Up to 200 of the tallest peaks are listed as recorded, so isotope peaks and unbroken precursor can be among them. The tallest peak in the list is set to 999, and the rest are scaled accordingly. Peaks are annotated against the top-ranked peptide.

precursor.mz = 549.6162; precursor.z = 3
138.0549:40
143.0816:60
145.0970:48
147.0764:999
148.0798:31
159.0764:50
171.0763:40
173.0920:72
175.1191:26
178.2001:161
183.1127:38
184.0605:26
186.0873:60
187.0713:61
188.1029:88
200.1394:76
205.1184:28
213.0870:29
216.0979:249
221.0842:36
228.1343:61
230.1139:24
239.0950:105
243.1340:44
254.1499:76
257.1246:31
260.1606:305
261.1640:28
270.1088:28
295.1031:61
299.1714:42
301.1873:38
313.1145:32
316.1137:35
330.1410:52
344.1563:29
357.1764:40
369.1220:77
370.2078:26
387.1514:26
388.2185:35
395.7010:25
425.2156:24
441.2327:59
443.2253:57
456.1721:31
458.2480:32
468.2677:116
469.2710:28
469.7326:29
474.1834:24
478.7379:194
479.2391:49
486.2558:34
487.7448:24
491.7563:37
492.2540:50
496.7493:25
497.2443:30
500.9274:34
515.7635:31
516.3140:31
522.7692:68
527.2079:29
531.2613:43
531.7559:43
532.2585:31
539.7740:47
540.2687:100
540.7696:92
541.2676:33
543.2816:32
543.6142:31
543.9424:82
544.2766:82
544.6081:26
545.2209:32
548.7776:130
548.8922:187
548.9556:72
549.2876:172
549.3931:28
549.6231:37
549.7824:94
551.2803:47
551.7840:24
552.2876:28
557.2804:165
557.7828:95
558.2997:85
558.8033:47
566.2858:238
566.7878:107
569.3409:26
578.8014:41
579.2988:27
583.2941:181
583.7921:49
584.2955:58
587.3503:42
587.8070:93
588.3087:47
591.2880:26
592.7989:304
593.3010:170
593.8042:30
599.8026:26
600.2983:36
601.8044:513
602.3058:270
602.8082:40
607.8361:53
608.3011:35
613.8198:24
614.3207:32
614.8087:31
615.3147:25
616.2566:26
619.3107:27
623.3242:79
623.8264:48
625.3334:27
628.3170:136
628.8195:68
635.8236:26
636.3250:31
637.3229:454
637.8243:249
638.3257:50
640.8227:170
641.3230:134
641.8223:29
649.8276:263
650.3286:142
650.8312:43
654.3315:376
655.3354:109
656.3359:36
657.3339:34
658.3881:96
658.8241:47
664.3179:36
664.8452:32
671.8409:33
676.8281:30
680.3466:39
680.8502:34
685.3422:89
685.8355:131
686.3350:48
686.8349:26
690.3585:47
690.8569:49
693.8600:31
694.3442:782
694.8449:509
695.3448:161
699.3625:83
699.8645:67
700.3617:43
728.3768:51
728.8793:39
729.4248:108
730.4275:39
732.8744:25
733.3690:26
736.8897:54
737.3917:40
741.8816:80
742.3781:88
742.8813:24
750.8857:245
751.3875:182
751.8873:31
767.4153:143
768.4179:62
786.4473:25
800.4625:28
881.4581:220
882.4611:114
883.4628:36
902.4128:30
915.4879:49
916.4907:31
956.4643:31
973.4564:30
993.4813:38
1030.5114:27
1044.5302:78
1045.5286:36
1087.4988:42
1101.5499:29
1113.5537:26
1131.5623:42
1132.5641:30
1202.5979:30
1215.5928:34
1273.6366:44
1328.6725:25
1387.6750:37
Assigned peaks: 147.08 y1 +Q, 260.16 y2 +L, 492.25 y15+++, 173.09 b2 +AT, 301.19 b3 +K, 388.22 b4 +S, 516.31 b5 +K, 587.35 b6 +A, 658.39 b7 +A, 729.42 b8 +A, 786.45 b9 +G, 915.49 b10 +E, 458.25 b10++, 1044.53 b11 +E, 522.77 b11++, 1131.56 b12 +S, 566.29 b12++, 1202.60 b13 +A, 601.80 b13++, 1273.64 b14 +A, 637.32 b14++, 1387.68 b15 +N, 694.34 b15++, 750.89 b16++ +L, 243.13 y2-NH3, 357.18 y3-NH3, 370.21 b4-H2O, 569.34 b6-H2O, 1113.55 b12-H2O, 557.28 b12-H2O++, 592.80 b13-H2O++, 628.32 b14-H2O++, 685.34 b15-H2O++, 685.84 b15-NH3++, 741.88 b16-H2O++, 742.38 b16-NH3++, 145.10 a2, 543.94 precursor-NH3+++, 143.08 internal AA, 159.08 internal SA, 186.09 internal AN, 187.07 internal GE, 200.14 internal KA, 228.13 internal NL, 230.11 internal SAA, 257.12 internal AAN, 299.17 internal ANL, 316.11 internal GEE, 344.16 internal SAAN, 387.15 internal AGEE, 148.08 y1 M+1, 261.16 y2 M+1, 544.28 precursor-NH3+++ M+1, 544.61 precursor-NH3+++ M+2, 557.78 b12-H2O++ M+1, 566.79 b12++ M+1, 593.30 b13-H2O++ M+1, 593.80 b13-H2O++ M+2, 602.31 b13++ M+1, 602.81 b13++ M+2, 628.82 b14-H2O++ M+1, 637.82 b14++ M+1, 638.33 b14++ M+2, 686.34 b15-NH3++ M+1, 686.83 b15-NH3++ M+2, 694.84 b15++ M+1, 695.34 b15++ M+2, 730.43 b8 M+1, 742.88 b16-NH3++ M+1, 751.39 b16++ M+1, 751.89 b16++ M+2, 916.49 b10 M+1, 1045.53 b11 M+1, 1132.56 b12 M+1
Putative peptide: ATKSKAAAGEESAANLQ - 99%
Chemical formula: C67H115N21O27
Explained intensity: 53%
Backbone bonds with an ion: 15 of 16
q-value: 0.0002
Protein's organism: Physcomitrium patens
Precursor neutral mass: 1645.827 Da

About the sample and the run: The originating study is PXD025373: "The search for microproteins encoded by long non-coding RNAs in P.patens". The sample under study is from Physcomitrium patens. Peptidomic mass spectrometry of the moss Physcomitrella patens was used to validate translation of small open reading frames predicted in long non-coding RNAs. Recorded for this sample: material: gametophore; extract: endogenous peptides. Protease: none. Spectra from Q Exactive HF, fragmentation method HCD.